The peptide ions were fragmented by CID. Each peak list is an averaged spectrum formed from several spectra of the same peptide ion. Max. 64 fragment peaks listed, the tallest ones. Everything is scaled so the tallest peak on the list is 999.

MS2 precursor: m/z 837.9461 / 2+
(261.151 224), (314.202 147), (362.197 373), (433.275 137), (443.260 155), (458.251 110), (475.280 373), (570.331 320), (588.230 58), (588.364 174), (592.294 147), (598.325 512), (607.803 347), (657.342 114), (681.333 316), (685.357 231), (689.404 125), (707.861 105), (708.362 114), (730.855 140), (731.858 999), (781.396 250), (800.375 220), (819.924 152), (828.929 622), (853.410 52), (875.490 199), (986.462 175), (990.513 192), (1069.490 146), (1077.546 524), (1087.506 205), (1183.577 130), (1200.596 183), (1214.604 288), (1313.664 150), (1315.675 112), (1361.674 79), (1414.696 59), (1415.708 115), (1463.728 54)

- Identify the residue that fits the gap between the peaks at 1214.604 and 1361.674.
  They sit 147.070 apart, and that matches phenylalanine (F) (residue mass 147.068).

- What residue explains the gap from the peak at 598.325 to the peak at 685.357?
  The step is 87.032; serine (S) has residue mass 87.032 and matches it.

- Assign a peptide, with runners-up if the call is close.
  IVTFHSDWTLLTNK (99%)

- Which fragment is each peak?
  261.151 y2 | 362.197 y3 | 475.280 y4 | 588.364 y5 | 689.404 y6 | 875.490 y7 | 990.513 y8 | 1077.546 y9 | 1214.604 y10 | 607.803 y10 2+ | 1361.674 y11 | 681.333 y11 2+ | 731.858 y12 2+ | 781.396 y13 2+ | 314.202 b3 | 598.325 b5 | 685.357 b6 | 800.375 b7 | 986.462 b8 | 1087.506 b9 | 1200.596 b10 | 1313.664 b11 | 657.342 b11 2+ | 1414.696 b12 | 707.861 b12 2+ | 458.251 y4-NH3 | 443.260 b4-H2O | 1069.490 b9-H2O | 570.331 a5 | 828.929 precursor-H2O 2+ | 708.362 b12 2+ M+1

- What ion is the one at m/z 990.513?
  The peak at m/z 990.513 is assigned to y8, which represents the last 8 residues (DWTLLTNK), charge 1+.

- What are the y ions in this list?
  y2, y3, y4, y5, y6, y7, y8, y9, y10, y11, y12 and y13.

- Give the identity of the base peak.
  Peak m/z 731.858 -> y12 2+: the last 12 residues (TFHSDWTLLTNK), charge 2+.

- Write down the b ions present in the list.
  b3, b5, b6, b7, b8, b9, b10, b11 and b12.